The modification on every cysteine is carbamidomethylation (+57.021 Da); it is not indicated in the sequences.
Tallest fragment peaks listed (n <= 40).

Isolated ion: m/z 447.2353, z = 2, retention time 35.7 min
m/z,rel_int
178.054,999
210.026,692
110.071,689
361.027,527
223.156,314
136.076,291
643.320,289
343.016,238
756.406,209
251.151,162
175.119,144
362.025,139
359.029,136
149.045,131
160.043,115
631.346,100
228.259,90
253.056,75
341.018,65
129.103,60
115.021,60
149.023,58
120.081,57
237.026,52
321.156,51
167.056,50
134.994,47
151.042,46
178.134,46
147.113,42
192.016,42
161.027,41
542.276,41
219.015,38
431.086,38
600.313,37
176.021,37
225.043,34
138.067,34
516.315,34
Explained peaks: 110.07 Imm-H, 120.08 Imm-F, 136.08 Imm-Y, 175.12 y1, 223.16 a2, 251.15 b2, 321.16 y2-NH3, 542.28 y4, 643.32 y5, 756.41 y6
Likeliest peptide: HLTGFYR (very likely, 95%)
PTMs: none
Chemical formula: C42H60N12O10
Monoisotopic mass: 892.4555 Da
Precursor mass error: +0.6 ppm
Cleavages seen: 4 of 6
Measured neutral mass: 892.456 Da
Residues the ladder does not order: G4-Y6

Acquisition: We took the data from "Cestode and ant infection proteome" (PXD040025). Organism(s): Temnothorax nylanderi. Proteins were cut into peptides with trypsin. Spectra were acquired by HCD fragmentation; the instrument was Q Exactive HF.